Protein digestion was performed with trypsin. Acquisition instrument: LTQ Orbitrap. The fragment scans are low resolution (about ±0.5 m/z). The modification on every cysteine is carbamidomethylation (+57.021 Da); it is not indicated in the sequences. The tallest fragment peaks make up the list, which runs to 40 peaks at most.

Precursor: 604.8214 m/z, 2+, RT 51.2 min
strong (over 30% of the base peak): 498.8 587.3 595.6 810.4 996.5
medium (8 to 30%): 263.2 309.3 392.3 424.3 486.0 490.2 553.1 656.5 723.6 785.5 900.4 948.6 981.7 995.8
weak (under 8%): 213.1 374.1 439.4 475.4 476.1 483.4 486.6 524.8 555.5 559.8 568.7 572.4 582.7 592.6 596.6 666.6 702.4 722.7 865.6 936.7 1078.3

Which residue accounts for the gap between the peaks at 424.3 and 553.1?
Taking the difference yields 128.8, in agreement with glutamate (E), residue mass 129.0.

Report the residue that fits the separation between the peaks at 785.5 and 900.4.
The gap equals 114.9 and corresponds to aspartate (D), which has a residue mass of 115.0.

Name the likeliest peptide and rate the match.
VLWSGLEDQR(+6.02) (very strong)

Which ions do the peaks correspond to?
498.8 -> y8 2+, 996.5 -> y8, 595.6 -> precursor-H2O 2+, 810.4 -> y7, 723.6 -> y6, 553.1 -> y4, 785.5 -> b7, 656.5 -> b6, 309.3 -> y2, 424.3 -> y3, 900.4 -> b8, 213.1 -> b2, 486.6 -> b4, 555.5 -> y9 2+, 666.6 -> y5

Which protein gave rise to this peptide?
Integrin alpha-3 (Itga3, Q62470), residues 147 to 156.

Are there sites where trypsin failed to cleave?
Count: 0.